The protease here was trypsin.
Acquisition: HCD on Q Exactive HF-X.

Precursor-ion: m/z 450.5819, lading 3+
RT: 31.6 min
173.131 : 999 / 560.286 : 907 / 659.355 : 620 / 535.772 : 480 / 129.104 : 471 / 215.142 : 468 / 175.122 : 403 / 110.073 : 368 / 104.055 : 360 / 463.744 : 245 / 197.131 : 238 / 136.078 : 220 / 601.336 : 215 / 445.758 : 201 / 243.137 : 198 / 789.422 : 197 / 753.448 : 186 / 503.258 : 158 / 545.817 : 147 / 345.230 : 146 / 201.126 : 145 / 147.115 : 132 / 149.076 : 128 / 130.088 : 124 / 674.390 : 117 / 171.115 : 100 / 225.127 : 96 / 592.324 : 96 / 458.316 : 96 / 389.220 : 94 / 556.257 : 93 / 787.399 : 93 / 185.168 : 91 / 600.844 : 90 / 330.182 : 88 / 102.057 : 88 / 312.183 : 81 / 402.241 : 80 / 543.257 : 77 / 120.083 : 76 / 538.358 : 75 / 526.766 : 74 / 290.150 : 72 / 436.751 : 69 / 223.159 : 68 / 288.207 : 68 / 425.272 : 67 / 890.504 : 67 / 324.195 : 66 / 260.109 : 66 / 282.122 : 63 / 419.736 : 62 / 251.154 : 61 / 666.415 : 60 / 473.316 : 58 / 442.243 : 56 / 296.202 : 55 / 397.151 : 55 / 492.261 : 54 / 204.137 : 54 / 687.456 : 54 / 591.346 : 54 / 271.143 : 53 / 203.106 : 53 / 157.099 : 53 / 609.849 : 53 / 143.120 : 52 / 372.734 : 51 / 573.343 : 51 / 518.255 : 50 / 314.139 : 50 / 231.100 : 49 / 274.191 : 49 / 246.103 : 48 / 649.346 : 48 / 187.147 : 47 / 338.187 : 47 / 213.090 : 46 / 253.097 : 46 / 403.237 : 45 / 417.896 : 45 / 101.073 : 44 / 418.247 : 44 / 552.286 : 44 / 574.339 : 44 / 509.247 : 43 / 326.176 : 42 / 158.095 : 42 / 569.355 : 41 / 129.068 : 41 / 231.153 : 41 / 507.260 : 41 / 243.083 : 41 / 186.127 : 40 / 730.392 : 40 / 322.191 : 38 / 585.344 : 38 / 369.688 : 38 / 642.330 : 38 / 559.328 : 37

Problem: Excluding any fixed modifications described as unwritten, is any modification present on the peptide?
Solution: No, nothing to report.

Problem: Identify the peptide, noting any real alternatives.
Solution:
1. MQSIHSQLIHR	secure, 99%

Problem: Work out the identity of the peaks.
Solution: 175.122 y1; 110.073 immonium H; 104.055 immonium M; 601.336 y10-17^2; 445.758 y7^2; 753.448 y6; 545.817 y9^2; 600.844 y10-18^2; 312.183 y2; 538.358 y4; 436.751 y7-18^2; 425.272 y3; 890.504 y7; 260.109 b2; 666.415 y5; 609.849 y10^2; 101.073 immonium Q; 158.095 y1-17; 243.083 b2-17

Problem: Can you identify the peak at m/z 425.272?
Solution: m/z 425.272 corresponds to y3, i.e. the last 3 residues (IHR), charge 1+.

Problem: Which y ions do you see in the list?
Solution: y1, y2, y3, y4, y5, y6, y7, y9 and y10.

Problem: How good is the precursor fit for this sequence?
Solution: Error in ppm: +15.2 (calculated m/z 450.5751).